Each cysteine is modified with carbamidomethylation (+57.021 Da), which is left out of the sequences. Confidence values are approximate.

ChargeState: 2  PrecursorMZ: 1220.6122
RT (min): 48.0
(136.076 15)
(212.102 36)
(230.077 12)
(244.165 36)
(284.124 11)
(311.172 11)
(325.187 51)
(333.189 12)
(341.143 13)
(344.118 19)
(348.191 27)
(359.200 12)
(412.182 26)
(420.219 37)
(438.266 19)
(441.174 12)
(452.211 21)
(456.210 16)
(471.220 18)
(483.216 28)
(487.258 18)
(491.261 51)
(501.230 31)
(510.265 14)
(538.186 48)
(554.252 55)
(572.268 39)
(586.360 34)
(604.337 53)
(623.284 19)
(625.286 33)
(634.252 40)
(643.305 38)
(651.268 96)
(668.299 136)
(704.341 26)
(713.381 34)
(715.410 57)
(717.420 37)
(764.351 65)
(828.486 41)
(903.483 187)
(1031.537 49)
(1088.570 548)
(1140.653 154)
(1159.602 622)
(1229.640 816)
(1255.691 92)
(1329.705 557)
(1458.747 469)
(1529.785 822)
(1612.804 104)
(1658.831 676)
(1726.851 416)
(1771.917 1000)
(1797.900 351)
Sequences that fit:
  ATAADAAAAGGGGQDDQALIENLLAR (90%)
Modifications: none | Elemental formula: C100H166N32O39 | Cleavages seen: 10 of 25 | From protein: Ubiquitin-activating enzyme E1 C-terminal domain-containing protein (PPAR00522_LOCUS579, A0A7S0Y9F7)
Peak assignments: 1726.85 y17, 1797.90 y18, 1140.65 y10, 1612.80 y15, 1255.69 y11, 715.41 y6, 554.25 b7-H2O, 828.49 y7, 572.27 b7, 643.31 b8, 586.36 y5, 625.29 b8-H2O, 501.23 b6, 483.22 b6-H2O, 412.18 b5-H2O

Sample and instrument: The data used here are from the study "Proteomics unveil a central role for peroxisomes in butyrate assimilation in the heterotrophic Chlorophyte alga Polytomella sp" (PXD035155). Organism(s): Polytomella sp. SAG 198.80. Digested with trypsin. Instrument = Q Exactive HF.